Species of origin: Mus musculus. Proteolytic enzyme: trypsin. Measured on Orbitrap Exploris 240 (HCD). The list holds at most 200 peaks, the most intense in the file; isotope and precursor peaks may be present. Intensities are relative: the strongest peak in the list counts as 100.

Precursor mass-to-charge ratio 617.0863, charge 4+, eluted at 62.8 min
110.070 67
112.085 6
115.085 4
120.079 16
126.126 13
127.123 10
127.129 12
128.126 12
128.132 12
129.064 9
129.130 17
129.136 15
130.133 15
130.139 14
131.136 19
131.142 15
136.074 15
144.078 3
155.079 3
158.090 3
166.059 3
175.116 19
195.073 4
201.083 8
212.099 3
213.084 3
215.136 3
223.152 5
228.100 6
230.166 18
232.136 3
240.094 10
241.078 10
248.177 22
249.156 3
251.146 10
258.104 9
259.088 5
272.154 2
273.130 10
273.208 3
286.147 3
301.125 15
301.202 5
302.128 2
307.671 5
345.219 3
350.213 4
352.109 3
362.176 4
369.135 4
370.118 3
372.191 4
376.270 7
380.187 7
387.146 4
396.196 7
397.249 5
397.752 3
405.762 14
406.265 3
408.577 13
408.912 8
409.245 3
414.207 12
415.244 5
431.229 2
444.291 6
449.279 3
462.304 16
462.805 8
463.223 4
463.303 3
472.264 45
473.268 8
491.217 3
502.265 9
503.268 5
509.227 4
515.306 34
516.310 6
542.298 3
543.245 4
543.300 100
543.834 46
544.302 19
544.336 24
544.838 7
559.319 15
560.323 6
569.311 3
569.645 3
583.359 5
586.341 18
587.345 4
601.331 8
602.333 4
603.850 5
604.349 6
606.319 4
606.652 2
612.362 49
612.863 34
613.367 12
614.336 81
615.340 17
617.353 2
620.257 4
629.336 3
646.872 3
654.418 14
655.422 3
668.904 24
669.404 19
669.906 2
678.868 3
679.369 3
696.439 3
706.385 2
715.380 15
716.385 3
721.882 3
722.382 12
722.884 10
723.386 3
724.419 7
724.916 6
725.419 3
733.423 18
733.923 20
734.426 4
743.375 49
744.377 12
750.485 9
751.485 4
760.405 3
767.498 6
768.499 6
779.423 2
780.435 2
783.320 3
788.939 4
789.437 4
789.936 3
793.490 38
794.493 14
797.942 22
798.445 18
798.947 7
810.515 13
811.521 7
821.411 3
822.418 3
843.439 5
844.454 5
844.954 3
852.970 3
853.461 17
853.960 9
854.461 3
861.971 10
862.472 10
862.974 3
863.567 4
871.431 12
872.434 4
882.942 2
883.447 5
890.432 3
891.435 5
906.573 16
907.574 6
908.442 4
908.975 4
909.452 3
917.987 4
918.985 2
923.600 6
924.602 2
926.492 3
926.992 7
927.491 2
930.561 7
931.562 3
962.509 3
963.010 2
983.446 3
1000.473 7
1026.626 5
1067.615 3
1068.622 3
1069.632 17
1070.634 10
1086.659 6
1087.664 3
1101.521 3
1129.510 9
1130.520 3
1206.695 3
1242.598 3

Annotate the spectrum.
110.07 immonium H, 112.09 immonium R-NH3, 126.13 reporter, 127.12 reporter, 127.13 reporter, 128.13 reporter, 128.13 reporter, 129.06 GA internal, 129.13 reporter, 129.14 reporter, 130.13 reporter, 130.14 reporter, 131.14 reporter, 131.14 reporter, 136.07 immonium Y, 158.09 y1-NH3, 175.12 y1, 201.08 AE internal, 223.15 LH-CO internal, 230.17 whole tag, 232.14 y2, 240.09 EQ-H2O internal, 241.08 EE-H2O internal, 251.15 LH internal, 258.10 EQ internal, 259.09 EE internal, 273.13 HY-CO internal, 273.21 a1, 301.13 HY internal, 301.20 b1, 302.13 HY internal 13C, 345.22 y3, 362.18 ELH-H2O internal, 369.14 EQE-H2O internal, 380.19 ELH internal, 387.15 EQE internal, 397.25 y7-NH3²⁺, 397.75 y7-NH3²⁺ 13C, 405.76 y7²⁺, 406.27 y7²⁺ 13C, 408.58 y10³⁺, 408.91 y10³⁺ 13C, 409.25 y10³⁺ 13C2, 414.21 LHY internal, 415.24 b3, 462.30 y8²⁺, 462.81 y8²⁺ 13C, 463.30 y8²⁺ 13C2, 472.26 b4, 473.27 b4 13C, 509.23 EELH internal, 515.31 a5, 516.31 a5 13C, 543.25 ELHY internal, 543.30 b5, 543.83 y9²⁺, 544.30 b5 13C, 544.34 y9²⁺ 13C, 544.84 y9²⁺ 13C2, 583.36 y5-NH3, 586.34 a6, 587.35 a6 13C, 603.85 y10-NH3²⁺, 604.35 y10-NH3²⁺ 13C, 612.36 y10²⁺, 612.86 y10²⁺ 13C, 613.37 y10²⁺ 13C2, 614.34 b6, 615.34 b6 13C, 668.90 y11²⁺, 669.40 y11²⁺ 13C, 669.91 y11²⁺ 13C2, 696.44 y6-NH3, 715.38 a7, 716.39 a7 13C, 724.42 y12-H2O²⁺, 724.92 y12-H2O²⁺ 13C, 725.42 y12-H2O²⁺ 13C2, 733.42 y12²⁺, 733.92 y12²⁺ 13C, 734.43 y12²⁺ 13C2, 743.38 b7, 744.38 b7 13C, 788.94 y13-H2O²⁺, 789.44 y13-H2O²⁺ 13C, 789.94 y13-H2O²⁺ 13C2, 793.49 y7-NH3, 794.49 y7-NH3 13C, 797.94 y13²⁺, 798.45 y13²⁺ 13C, 798.95 y13²⁺ 13C2, 810.52 y7, 811.52 y7 13C, 843.44 a8, 852.97 y14-H2O²⁺, 853.46 y14-NH3²⁺, 853.96 y14-NH3²⁺ 13C, 854.46 y14-NH3²⁺ 13C2, 861.97 y14²⁺, 862.47 y14²⁺ 13C, 862.97 y14²⁺ 13C2, 871.43 b8, 872.43 b8 13C, 906.57 y8-NH3, 907.57 y8-NH3 13C, 917.99 y15-NH3²⁺, 923.60 y8, 924.60 y8 13C, 926.49 y15²⁺, 926.99 y15²⁺ 13C, 927.49 y15²⁺ 13C2, 983.45 b9-NH3, 1000.47 b9, 1069.63 y9-NH3, 1070.63 y9-NH3 13C, 1086.66 y9, 1087.66 y9 13C, 1101.52 a10, 1129.51 b10, 1130.52 b10 13C, 1206.70 y10-NH3, 1242.60 b11

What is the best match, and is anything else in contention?
1. [TMT6plex]-AGGGAAEQEELHYIPIRVLGR, probability 99%

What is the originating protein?
Serine/threonine-protein kinase Nek9 (Nek9, Q8K1R7), residues 40 to 60.

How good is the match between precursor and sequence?
The computed m/z is 617.0920; the error is therefore -9.3 ppm.